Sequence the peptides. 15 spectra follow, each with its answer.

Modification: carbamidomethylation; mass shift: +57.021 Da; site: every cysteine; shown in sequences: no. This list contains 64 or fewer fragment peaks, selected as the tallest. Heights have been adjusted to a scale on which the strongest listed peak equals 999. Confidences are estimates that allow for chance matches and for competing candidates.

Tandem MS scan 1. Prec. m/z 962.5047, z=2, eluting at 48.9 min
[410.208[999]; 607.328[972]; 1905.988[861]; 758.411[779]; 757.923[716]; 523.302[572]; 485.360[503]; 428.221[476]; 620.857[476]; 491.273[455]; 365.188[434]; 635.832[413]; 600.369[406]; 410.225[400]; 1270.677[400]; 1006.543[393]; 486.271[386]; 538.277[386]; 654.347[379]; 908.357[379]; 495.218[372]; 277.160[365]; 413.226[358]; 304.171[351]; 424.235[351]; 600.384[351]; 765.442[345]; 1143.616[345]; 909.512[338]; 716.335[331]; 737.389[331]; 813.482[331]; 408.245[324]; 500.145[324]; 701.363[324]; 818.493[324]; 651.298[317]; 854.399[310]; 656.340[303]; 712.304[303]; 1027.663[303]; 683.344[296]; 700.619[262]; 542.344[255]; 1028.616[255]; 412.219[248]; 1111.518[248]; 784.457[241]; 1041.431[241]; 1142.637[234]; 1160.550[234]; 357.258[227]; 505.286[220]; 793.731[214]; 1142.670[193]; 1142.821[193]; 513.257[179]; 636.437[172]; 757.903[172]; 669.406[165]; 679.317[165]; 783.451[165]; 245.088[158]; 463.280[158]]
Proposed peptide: FVYLMGADDVNVDKIPK
Certainty: high
Calculated mass: 1922.9812 Da; Stretches of unproven order: F1-Y3, A7-V10, N11-V12, D13-K17
Matched peaks:
600.369	y5
813.482	y7
607.328	y11++
1270.677	y12
635.832	y12++
701.363	y13++
757.903	y14++
410.208	b3
523.302	b4
1111.518	b10
505.286	b4-H2O

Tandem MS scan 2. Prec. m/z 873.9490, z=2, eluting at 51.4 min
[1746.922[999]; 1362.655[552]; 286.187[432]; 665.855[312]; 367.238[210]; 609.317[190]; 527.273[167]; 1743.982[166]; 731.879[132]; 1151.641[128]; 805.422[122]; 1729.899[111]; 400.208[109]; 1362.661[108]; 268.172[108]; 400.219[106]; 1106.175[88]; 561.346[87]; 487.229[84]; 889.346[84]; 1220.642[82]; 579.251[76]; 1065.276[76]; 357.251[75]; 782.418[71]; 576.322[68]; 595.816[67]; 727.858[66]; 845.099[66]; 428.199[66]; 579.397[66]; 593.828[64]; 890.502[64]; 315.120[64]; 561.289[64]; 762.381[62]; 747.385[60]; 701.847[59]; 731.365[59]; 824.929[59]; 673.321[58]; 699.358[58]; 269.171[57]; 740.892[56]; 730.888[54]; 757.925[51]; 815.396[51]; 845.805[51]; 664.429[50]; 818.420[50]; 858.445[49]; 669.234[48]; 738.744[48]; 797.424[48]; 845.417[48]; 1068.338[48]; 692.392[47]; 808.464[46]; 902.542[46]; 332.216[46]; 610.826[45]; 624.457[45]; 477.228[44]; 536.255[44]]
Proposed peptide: CPGIVSCADIITLATR
Certainty: high
Calculated mass: 1745.8804 Da; Stretches of unproven order: C1-G3, S6-A8, D9-I11, T12-R16
Matched peaks:
561.346	y5
902.542	y8
1220.642	y11
610.826	y11++
315.120	b3
428.199	b4
527.273	b5
400.208	a4

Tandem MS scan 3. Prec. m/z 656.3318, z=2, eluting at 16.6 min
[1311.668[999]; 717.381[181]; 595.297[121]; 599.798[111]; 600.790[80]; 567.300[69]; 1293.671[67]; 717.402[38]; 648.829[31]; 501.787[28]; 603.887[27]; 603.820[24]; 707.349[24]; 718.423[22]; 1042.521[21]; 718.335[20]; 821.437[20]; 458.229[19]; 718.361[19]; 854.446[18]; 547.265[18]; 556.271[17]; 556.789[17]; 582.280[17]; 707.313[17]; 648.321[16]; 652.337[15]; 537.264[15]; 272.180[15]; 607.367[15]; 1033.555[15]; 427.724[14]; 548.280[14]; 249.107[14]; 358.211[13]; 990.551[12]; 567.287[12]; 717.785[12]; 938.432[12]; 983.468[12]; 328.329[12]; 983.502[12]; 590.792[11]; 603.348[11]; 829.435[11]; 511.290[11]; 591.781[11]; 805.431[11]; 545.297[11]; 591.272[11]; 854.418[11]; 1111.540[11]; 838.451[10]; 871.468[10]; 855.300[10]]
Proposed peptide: ISQEHPTACLR
Certainty: high
Calculated mass: 1310.6401 Da; Stretches of unproven order: P6-R11
Matched peaks:
717.381	y6
854.418	y7
427.724	y7++
983.468	y8
1111.540	y9
556.271	y9++
599.798	y10++
458.229	b4
595.297	b5
547.265	y9-H2O++
590.792	y10-H2O++
591.272	y10-NH3++

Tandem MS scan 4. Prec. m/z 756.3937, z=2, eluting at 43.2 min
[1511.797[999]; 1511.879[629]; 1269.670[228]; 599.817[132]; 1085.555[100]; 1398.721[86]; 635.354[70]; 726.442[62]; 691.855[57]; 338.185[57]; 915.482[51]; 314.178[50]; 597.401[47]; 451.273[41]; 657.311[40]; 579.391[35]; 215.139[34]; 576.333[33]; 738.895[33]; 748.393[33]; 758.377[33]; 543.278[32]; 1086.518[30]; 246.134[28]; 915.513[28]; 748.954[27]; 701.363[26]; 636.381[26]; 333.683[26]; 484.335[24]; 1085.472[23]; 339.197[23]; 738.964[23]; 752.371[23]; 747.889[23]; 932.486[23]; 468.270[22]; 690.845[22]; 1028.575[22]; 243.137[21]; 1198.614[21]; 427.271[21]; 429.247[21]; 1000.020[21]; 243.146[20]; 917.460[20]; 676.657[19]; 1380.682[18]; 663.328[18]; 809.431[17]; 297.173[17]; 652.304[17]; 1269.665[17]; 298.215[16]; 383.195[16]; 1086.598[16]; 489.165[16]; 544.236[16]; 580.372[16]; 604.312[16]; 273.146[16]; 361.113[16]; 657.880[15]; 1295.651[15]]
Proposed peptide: LEAIDDEFKLYR
Certainty: high
Calculated mass: 1510.7668 Da; Stretches of unproven order: F8-K9, Y11-R12
Matched peaks:
338.185	y2
451.273	y3
726.442	y5
1085.555	y8
543.278	y8++
1198.614	y9
599.817	y9++
1269.665	y10
1398.721	y11
243.137	b2
314.178	b3
657.311	b6
1380.682	y11-H2O
690.845	y11-H2O++
215.139	a2
747.889	prec-NH3++
1511.797	prec
748.393	prec-NH3++ isotope

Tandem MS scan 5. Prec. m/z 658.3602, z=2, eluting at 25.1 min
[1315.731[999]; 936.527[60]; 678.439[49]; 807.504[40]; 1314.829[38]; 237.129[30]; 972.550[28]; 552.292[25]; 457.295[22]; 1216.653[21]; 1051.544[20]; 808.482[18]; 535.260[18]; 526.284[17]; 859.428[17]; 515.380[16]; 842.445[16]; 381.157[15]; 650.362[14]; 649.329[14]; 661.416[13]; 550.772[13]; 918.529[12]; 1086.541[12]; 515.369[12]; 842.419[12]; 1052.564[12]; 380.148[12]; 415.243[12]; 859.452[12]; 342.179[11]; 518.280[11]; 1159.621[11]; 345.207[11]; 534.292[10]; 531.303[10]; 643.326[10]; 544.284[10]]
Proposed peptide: VIMLAQEEARR
Certainty: high
Calculated mass: 1314.7078 Da; Protein match: Chaperone protein ClpC1, chloroplastic (CLPC1, Q9FI56); Position in protein: 105-115; Stretches of unproven order: M3-L4, A5-E7, E8-R11
Matched peaks:
531.303	y4
859.428	y7
552.292	y9++
1216.653	y10
643.326	y5-NH3
842.419	y7-NH3
1086.541	y9-NH3

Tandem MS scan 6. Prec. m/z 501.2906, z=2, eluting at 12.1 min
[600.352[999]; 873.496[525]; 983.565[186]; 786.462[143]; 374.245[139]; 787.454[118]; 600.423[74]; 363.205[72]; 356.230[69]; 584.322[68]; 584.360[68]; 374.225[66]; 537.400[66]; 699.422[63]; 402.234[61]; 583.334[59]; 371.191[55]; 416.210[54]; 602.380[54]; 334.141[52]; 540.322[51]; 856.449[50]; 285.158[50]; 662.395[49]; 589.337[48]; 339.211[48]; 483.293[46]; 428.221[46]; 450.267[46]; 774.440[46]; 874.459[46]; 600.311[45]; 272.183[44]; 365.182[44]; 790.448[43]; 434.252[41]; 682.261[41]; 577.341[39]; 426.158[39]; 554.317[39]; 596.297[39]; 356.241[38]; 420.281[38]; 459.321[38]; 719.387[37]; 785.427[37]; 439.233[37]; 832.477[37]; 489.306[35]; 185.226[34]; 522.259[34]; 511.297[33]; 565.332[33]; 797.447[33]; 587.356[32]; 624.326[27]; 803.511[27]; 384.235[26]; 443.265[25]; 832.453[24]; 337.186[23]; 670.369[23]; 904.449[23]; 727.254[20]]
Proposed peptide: KSSVPIASGR
Certainty: high
Calculated mass: 1000.5665 Da; Stretches of unproven order: P5-R10
Matched peaks:
600.352	y6
699.422	y7
786.462	y8
873.496	y9
402.234	b4
583.334	y6-NH3
856.449	y9-NH3
285.158	b3-H2O
384.235	b4-H2O
374.245	a4

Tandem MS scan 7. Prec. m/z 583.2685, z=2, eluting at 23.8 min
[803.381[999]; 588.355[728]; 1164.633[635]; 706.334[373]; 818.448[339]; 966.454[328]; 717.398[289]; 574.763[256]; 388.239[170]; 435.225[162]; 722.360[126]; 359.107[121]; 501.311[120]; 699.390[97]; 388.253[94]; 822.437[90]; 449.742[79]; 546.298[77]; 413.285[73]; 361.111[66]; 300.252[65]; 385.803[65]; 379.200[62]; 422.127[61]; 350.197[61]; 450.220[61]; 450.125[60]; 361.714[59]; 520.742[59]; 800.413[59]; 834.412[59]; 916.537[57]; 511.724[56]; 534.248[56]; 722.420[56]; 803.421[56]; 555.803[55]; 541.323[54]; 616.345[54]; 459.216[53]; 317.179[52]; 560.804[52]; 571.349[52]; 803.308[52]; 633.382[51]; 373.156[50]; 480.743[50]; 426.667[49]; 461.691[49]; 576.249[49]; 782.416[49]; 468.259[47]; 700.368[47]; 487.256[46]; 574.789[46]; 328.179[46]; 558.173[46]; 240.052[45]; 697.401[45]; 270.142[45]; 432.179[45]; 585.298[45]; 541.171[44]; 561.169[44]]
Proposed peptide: AQYPCLEER
Certainty: high
Calculated mass: 1164.5234 Da; Stretches of unproven order: A1-Q2, P4-C5, L6-R9
Matched peaks:
546.298	y4
803.381	y6
966.454	y7
574.763	prec-NH3++

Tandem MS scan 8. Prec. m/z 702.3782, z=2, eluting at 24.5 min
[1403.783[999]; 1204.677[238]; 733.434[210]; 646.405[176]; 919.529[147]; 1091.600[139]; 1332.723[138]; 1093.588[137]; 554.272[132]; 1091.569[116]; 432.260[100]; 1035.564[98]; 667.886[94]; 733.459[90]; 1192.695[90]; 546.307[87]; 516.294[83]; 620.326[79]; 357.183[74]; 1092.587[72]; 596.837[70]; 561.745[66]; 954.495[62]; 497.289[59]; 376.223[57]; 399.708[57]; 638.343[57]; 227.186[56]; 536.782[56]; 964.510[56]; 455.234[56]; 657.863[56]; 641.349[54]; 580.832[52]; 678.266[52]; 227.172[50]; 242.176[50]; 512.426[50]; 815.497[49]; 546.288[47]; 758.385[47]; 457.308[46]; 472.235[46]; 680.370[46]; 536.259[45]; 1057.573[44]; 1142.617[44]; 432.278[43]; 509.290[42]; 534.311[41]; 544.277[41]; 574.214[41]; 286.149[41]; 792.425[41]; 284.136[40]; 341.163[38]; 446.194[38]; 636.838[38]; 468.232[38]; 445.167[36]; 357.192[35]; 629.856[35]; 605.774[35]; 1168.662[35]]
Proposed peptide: AGALGDSVSITREK
Certainty: very high
Calculated mass: 1402.7416 Da; Protein match: Large ribosomal subunit protein eL22y (RPL22C, Q9FE58); Position in protein: 50-63; Stretches of unproven order: G5-D6, S7-V8, I10-T11, R12-K14
Matched peaks:
432.260	y3
646.405	y5
733.434	y6
919.529	y8
1091.569	y10
546.288	y10++
1204.677	y11
638.343	y12++
1332.723	y13
758.385	b9
657.863	y13-H2O++
554.272	b7-H2O
954.495	b11-H2O
620.326	b13-H2O++

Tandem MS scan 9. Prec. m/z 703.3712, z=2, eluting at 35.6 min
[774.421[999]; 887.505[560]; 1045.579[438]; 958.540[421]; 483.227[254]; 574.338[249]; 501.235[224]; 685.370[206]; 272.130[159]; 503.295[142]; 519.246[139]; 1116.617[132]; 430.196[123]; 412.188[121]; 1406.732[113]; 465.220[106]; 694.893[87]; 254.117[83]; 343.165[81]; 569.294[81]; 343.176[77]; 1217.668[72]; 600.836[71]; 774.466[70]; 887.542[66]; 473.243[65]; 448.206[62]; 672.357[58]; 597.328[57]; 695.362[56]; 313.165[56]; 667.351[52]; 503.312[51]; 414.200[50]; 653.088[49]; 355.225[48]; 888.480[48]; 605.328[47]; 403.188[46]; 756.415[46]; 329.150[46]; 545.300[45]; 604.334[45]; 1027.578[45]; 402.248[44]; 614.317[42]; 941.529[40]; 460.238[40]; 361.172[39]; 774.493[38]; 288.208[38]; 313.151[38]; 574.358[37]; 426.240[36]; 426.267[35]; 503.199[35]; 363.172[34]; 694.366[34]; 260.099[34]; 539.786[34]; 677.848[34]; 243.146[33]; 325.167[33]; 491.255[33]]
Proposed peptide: STTASALAEATNLR
Certainty: very high
Calculated mass: 1404.7209 Da; Protein match: Adenylate kinase isoenzyme 6 homolog (AAK6, Q9FJI1); Position in protein: 27-40; Stretches of unproven order: S1-T2, A8-E9, L13-R14
Matched peaks:
288.208	y2
402.248	y3
503.295	y4
574.338	y5
774.421	y7
887.505	y8
958.540	y9
1045.579	y10
1116.617	y11
1217.668	y12
361.172	b4
448.206	b5
519.246	b6
685.370	y6-H2O
756.415	y7-H2O
941.529	y9-NH3
1027.578	y10-H2O
272.130	b3-H2O
343.165	b4-H2O
430.196	b5-H2O
501.235	b6-H2O
614.317	b7-H2O
491.255	a6
694.366	prec-H2O++

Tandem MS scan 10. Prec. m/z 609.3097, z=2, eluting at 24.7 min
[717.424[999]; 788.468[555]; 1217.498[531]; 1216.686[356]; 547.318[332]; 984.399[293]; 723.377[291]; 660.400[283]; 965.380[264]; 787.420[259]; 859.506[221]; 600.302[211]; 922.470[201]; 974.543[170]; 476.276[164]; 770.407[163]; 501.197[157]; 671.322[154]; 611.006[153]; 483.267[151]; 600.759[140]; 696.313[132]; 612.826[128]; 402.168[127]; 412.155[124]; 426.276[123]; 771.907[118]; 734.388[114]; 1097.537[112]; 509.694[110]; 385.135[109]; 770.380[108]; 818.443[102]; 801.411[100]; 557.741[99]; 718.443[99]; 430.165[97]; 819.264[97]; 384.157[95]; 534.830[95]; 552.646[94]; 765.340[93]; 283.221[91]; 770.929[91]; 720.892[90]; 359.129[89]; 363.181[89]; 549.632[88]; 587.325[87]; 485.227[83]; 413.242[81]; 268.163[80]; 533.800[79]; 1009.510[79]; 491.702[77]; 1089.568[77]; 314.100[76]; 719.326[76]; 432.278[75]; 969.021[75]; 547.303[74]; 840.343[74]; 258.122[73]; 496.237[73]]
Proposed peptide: GADDAAQSKVAGK
Certainty: high
Calculated mass: 1216.6048 Da; Stretches of unproven order: G1-A2, Q7-K13
Matched peaks:
717.424	y7
788.468	y8
859.506	y9
974.543	y10
1089.568	y11
359.129	b4
430.165	b5
501.197	b6
412.155	b5-H2O
402.168	a5
600.302	prec-H2O++

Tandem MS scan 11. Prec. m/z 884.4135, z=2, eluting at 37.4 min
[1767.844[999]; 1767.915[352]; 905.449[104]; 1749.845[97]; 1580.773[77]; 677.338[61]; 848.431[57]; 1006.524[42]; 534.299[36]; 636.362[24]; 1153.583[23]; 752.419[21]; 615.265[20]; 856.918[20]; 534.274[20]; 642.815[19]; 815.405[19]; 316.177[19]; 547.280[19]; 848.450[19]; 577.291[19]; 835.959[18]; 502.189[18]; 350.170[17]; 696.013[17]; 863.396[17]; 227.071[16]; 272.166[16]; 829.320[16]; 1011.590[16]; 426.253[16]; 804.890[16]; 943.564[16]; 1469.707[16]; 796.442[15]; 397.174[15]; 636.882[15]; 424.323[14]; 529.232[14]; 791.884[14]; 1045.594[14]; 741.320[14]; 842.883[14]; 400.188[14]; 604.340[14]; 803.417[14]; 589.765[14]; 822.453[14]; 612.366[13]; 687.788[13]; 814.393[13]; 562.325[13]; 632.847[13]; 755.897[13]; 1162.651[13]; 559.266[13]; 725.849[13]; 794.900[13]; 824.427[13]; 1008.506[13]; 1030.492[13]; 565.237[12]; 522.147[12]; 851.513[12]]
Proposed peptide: DAIDAEFTGPDGEKFR
Certainty: high
Calculated mass: 1766.8111 Da; Stretches of unproven order: D1-D4, A5-E6, F7-T8, P10-D11, G12-R16
Matched peaks:
636.362	y5
848.431	y7
905.449	y8
1153.583	y10
577.291	y10++
677.338	y12++
615.265	b6
863.396	b8
725.849	y13-H2O++
397.174	b4-H2O
272.166	a3
1767.844	prec

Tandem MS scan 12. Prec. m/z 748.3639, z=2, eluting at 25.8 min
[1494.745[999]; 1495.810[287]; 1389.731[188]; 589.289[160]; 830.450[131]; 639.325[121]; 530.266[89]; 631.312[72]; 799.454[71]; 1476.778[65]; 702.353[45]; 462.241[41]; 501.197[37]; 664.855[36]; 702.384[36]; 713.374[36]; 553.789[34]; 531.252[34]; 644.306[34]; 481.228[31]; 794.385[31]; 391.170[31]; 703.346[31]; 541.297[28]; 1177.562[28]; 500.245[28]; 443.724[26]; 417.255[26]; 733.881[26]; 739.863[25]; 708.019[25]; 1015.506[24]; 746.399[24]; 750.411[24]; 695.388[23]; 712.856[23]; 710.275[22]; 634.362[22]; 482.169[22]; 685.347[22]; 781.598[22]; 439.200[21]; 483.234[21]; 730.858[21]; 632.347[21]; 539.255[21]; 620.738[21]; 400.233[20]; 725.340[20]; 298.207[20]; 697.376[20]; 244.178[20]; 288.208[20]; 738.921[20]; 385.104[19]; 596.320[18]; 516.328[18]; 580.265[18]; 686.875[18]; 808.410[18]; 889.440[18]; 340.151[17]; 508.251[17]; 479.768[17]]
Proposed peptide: AFGDFQKATPEER
Certainty: high
Calculated mass: 1494.7103 Da; Stretches of unproven order: G3-D4, F5-Q6, P10-R13
Matched peaks:
530.266	y4
631.312	y5
702.353	y6
830.450	y7
639.325	y11++
712.856	y12++
391.170	b4
739.863	prec-NH3++

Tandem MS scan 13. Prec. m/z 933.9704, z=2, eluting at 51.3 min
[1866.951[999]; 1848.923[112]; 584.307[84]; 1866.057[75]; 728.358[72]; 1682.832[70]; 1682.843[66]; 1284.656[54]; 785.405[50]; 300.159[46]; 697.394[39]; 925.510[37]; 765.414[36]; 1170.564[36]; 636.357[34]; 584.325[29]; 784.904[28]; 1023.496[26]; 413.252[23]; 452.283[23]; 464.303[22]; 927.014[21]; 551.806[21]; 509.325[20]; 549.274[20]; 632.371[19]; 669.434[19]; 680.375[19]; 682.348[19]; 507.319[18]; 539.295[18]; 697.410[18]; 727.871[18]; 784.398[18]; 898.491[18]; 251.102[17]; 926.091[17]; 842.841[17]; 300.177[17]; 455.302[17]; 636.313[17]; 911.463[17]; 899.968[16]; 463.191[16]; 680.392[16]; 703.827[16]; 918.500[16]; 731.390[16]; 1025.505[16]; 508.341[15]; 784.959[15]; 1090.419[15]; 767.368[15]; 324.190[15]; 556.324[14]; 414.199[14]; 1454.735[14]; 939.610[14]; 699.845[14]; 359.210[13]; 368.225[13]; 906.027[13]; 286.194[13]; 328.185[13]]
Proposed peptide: ALDLGNLFEEEEGFKR
Certainty: high
Calculated mass: 1865.9159 Da; Stretches of unproven order: A1-L2, G5-N6, G13-R16
Matched peaks:
507.319	y4
636.357	y5
1023.496	y8
1170.564	y9
1454.735	y12
727.871	y12++
784.398	y13++
1682.832	y14
300.159	b3
413.252	b4
584.307	b6
697.394	b7
286.194	y2-NH3
680.375	b7-NH3
1866.951	prec
784.904	y13++ isotope
785.405	y13++ 2nd isotope

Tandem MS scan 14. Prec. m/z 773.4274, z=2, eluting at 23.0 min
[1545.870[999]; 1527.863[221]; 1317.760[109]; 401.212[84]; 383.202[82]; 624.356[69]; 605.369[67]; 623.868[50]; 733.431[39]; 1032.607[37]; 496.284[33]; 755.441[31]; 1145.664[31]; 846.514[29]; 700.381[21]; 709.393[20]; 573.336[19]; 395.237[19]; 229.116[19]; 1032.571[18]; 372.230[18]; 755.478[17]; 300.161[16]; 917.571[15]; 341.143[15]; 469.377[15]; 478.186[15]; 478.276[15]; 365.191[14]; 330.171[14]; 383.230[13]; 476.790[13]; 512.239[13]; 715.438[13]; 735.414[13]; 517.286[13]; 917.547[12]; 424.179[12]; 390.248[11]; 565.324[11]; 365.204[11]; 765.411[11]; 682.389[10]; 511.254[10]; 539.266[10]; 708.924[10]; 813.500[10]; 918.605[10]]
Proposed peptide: EVATLDALQSKDKK
Certainty: very high
Calculated mass: 1544.8410 Da; Stretches of unproven order: S10-K13
Matched peaks:
605.369	y5
733.431	y6
846.514	y7
917.547	y8
1032.571	y9
1145.664	y10
573.336	y10++
623.868	y11++
1317.760	y12
708.924	y13++
229.116	b2
300.161	b3
401.212	b4
700.381	b13++
372.230	y3-H2O
383.202	b4-H2O
496.284	b5-H2O
1545.870	prec

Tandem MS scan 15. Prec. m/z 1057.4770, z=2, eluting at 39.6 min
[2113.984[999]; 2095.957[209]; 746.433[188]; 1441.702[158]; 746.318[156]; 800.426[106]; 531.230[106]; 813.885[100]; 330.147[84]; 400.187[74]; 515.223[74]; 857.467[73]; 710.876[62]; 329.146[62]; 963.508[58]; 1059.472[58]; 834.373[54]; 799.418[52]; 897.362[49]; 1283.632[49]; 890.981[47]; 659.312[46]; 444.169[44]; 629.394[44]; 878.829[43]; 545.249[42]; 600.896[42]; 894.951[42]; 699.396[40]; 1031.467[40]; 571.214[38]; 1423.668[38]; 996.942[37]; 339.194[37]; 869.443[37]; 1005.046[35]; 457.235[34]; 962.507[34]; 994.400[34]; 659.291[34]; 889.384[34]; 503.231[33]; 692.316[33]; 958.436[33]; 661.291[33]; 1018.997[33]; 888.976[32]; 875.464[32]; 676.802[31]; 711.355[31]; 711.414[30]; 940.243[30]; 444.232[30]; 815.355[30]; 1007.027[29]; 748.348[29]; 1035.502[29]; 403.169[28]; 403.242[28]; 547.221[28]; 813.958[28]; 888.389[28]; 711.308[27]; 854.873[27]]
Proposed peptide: AQEAMQSSGFDSEPVFNAAK
Certainty: high
Calculated mass: 2112.9422 Da; Stretches of unproven order: A1-E3, S8-D11, P14-F16, N17-K20
Matched peaks:
403.242	y4
746.433	y7
875.464	y8
962.507	y9
329.146	b3
400.187	b4
531.230	b5
659.291	b6
746.318	b7
857.467	y8-H2O
815.355	b8-H2O
503.231	a5
2113.984	prec

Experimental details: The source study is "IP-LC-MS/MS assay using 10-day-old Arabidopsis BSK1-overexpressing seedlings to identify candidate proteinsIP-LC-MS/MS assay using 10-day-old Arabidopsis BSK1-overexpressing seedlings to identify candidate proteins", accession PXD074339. The sample was obtained from Arabidopsis thaliana. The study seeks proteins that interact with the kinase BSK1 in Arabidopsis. Sample details: material: seedlings; time: 10 days; extract: anti-GFP immunoprecipitation. The digestion used trypsin. For these measurements the instrument was timsTOF Pro and fragmentation was done by CID.